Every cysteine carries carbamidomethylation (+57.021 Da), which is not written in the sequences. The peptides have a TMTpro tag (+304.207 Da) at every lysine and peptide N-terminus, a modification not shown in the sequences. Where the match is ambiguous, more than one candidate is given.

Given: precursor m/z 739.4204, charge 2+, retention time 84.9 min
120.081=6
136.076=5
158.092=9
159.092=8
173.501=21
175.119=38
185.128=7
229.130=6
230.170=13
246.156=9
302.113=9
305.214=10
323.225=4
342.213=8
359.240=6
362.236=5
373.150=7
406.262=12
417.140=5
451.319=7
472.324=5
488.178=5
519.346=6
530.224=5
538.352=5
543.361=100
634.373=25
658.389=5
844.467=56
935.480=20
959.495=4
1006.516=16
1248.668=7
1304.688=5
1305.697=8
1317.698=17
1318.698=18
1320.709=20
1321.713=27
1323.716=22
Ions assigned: 175.119 = y1 +R, 246.156 = y2 +A, 359.240 = y3 +L, 472.324 = y4 +L, 543.361 = y5 +A, 658.389 = y6 +D, 844.467 = y7 +W, 959.495 = y8 +D, 406.262 = b1 +T, 519.346 = b2 +L, 634.373 = b3 +D, 935.480 = b5 +WD, 1006.516 = b6 +A, 158.092 = y1-NH3, 229.130 = y2-NH3, 342.213 = y3-NH3, 185.128 = int. AL, 302.113 = int. DW, 373.150 = int. WDA, 417.140 = int. DWD, 488.178 = int. DWDA, 530.224 = int. LDWD, 159.092 = imm. W, 305.214 = whole tag
First choice: TLDWDALLAR (prob. 99%)
Modifications: only the fixed ones; Molecular formula: C61[13C]7H109N15[15N]2O19; Theoretical neutral mass: 1476.8261 Da; Mass error: +0.1 ppm; Intensity explained: 67%; Backbone bonds with an ion: 9 of 9; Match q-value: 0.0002; Protein match: Serine/threonine-protein kinase N1 (Pkn1, Q63433); Protein's organism: Rattus norvegicus; Order not fixed by the main ion series: none

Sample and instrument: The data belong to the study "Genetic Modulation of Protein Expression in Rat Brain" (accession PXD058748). Organism: Rattus norvegicus. Sample conditions: material: whole brain. The digestion used trypsin. Instrument and fragmentation method: Orbitrap Fusion, HCD.